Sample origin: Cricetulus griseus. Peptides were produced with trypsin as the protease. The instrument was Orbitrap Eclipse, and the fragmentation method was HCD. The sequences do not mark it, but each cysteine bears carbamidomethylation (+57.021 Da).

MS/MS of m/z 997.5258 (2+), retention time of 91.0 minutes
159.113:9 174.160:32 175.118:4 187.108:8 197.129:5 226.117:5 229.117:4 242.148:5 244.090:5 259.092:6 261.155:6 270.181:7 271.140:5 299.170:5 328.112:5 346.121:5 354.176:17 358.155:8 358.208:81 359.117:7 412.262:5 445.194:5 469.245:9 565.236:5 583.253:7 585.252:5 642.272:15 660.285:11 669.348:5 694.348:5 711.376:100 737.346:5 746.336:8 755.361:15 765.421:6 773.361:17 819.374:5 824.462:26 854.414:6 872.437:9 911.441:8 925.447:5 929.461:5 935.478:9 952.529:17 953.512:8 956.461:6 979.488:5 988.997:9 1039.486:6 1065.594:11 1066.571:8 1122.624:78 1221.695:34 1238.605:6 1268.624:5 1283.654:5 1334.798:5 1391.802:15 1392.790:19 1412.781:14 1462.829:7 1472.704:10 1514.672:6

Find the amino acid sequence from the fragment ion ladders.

For the precursor at m/z 997.5258 in charge state 2+, the neutral mass is 1993.037 Da.

Series: y; read from: C-terminus; start: water plus a proton (19.018):
y ion 261.155: +242.137 = a gap that may be E + L/I, or K + N (this step gives no order)
y ion 358.208: +97.053 = P
y ion 711.376: +353.168 = a gap (residues unknown)
y ion 824.462: +113.086 = L/I
y ion 952.529: +128.067 = Q
y ion 1065.594: +113.065 = L/I
y ion 1122.624: +57.030 = G
y ion 1221.695: +99.071 = V
y ion 1334.798: +113.103 = L/I
y ion 1391.802: +57.004 = G
y ion 1462.829: +71.027 = A
The whole peptide (MH+) lies 531.22 above the last y ion, matching a gap (residues unknown)

From the N-terminus, the b series, with one proton (1.007) as its origin:
b2 187.108: +186.101 = a gap that may be S + V (this step gives no order)
b4 445.194: +258.086 = maybe E + E
b ion 660.285: +215.091 = a gap that may be N + T, or Q + S (this step gives no order)
b ion 773.361: +113.076 = L/I
b ion 872.437: +99.076 = V
b ion 929.461: +57.024 = G

Joining the ladders at b 445.194 and y 1462.829: 87.03 = S

Reading, N- to C-terminus: (186.101 Da)(258.086 Da)SAGLVGLQL(353.168 Da)P(242.137 Da) (unresolved stretches are given as masses). L is written for L/I.

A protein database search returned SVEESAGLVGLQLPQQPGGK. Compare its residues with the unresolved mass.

- SV: calculated 186.100, observed 186.101
- EE: calculated 258.085, observed 258.086
- PQQ: calculated 353.170, observed 353.168
- GGK: calculated 242.138, observed 242.137
Peptide mass: 1993.048 Da (calculated).

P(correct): 0.99
Ions assigned: y7 = 711.376 | y4 = 358.208 | y11 = 1122.624 | y12 = 1221.695 | y8 = 824.462 | b8 = 773.361 | int PQQ = 354.176 | y9 = 952.529 | b7-H2O = 642.272 | y14 = 1391.802 | b8-H2O = 755.361 | b7 = 660.285 | y10 = 1065.594 | b9 = 872.437 | a2 = 159.113 | y5-NH3 = 469.245 | b10-H2O = 911.441 | b2 = 187.108 | int GLV = 270.181 | y15 = 1462.829 | y3 = 261.155 | b9-H2O = 854.414 | int EE = 259.092 | int PQ = 226.117 | b4 = 445.194 | b6-H2O = 585.252 | y13 = 1334.798 | y7-NH3 = 694.348 | b10 = 929.461 | int LQ = 242.148 | int GLQ = 299.170 | int VE = 229.117